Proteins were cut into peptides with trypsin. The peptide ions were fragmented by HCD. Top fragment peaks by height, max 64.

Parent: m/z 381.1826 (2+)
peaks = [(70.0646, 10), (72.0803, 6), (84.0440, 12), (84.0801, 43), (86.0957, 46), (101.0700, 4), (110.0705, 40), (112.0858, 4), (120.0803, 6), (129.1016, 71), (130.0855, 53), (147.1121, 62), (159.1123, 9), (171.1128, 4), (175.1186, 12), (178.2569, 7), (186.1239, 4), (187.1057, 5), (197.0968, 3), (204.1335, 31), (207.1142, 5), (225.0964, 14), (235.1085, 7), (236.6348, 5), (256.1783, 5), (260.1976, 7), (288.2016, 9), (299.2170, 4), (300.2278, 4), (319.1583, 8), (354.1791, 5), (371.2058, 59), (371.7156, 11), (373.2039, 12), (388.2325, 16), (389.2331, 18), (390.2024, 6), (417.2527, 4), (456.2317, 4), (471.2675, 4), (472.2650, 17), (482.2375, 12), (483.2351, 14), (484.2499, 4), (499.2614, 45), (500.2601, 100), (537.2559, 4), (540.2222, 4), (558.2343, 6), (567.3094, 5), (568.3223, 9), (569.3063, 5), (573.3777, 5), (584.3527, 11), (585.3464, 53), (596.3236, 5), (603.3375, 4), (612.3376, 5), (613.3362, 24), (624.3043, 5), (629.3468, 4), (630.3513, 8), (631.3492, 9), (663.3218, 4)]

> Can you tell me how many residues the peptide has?
Its length is 7 residues.

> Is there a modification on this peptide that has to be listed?
No reportable modification.

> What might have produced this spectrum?
HSFADGK
Estimated probability: 99%
Other possibilities: none

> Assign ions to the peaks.
ion	m/z
immonium K-NH3	84.0801
immonium H	110.0705
immonium F	120.0803
y1-H2O	129.1016
y1-NH3	130.0855
y1	147.1121
y2-H2O	186.1239
y2-NH3	187.1057
y2	204.1335
b2	225.0964
y3	319.1583
y4	390.2024
b5-H2O	540.2222
b5	558.2343
y6	624.3043

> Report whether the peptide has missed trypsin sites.
Zero.

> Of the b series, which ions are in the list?
b2 and b5.

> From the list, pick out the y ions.
y1, y2, y3, y4 and y6.

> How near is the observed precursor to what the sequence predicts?
m/z calculated: 381.1825. Resulting error: +0.3 ppm.